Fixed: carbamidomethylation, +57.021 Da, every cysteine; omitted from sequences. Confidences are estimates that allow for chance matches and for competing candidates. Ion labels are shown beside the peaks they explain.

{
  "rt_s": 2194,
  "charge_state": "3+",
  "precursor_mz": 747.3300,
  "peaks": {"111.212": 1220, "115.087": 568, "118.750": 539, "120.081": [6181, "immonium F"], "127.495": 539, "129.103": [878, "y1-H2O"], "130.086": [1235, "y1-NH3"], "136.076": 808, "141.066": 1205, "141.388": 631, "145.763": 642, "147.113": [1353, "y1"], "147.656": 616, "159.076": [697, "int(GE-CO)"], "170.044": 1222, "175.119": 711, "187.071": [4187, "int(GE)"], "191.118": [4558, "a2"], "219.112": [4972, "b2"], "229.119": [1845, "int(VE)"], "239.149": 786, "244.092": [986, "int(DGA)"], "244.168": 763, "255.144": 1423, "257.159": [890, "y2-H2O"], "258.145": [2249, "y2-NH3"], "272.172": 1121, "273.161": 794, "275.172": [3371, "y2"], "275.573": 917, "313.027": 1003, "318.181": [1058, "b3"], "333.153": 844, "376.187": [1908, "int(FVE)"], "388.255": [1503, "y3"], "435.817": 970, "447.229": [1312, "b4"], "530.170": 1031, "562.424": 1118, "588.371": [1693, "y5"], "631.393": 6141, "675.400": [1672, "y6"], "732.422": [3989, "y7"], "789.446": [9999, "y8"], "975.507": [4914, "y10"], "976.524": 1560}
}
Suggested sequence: AFVEDSEDEDGAGEGGSSLLQK [0.99]
Elemental formula: C92H142N24O41
Monoisotopic mass: 2238.9764 Da
Intensity explained: 69%
Bond coverage: 11 of 21
Source protein: Protein KRI1 homolog (KRI1, Q8N9T8)
Residues: 166-187
Precursor neutral mass: 2238.968 Da
Residues whose order the peaks leave open: A1-F2, D5-A12, G13-E14, S18-L19

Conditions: Sample species: Homo sapiens. Peptides were produced with trypsin as the protease. Fragmentation mode: HCD.